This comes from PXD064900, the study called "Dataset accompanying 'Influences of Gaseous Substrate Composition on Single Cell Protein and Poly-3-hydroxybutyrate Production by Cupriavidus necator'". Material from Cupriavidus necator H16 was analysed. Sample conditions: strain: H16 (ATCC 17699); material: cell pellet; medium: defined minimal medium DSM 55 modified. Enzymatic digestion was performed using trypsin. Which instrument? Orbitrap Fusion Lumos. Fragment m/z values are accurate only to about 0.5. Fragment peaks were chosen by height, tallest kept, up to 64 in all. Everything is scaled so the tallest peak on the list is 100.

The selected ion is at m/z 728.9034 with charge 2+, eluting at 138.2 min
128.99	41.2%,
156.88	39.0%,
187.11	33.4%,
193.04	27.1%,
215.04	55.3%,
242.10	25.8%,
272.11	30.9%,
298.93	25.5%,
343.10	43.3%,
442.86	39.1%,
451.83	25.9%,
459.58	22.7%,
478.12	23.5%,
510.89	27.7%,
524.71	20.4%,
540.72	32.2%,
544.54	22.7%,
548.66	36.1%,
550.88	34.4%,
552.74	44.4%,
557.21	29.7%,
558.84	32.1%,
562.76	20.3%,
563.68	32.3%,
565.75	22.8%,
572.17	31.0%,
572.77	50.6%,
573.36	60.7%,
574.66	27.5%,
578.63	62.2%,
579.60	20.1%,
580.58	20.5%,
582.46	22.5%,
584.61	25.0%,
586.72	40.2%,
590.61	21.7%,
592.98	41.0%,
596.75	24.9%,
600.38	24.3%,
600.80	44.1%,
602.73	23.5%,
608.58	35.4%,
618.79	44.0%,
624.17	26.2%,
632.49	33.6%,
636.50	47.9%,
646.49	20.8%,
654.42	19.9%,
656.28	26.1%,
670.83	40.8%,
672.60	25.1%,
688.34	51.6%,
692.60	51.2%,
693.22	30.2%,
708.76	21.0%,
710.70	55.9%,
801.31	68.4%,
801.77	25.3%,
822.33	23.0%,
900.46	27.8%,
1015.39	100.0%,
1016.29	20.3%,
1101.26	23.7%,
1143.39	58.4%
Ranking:
- DVVKDVLDSLTPR [99%]
Calculated mass: 1455.7933 Da; Mass error: -0.7 ppm; Bond coverage: 8 of 12; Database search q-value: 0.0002; Measured neutral mass: 1455.792 Da; Stretches of unproven order: D1-V2, S9-T11, P12-R13
Ions assigned: [(187.11, "a2"), (215.04, "b2"), (272.11, "y2"), (442.86, "b8(2+)"), (557.21, "b5"), (572.17, "y10(2+)"), (573.36, "y5"), (656.28, "b6"), (688.34, "y6"), (801.31, "y7"), (900.46, "y8"), (1015.39, "y9"), (1016.29, "y9 13C"), (1143.39, "y10")]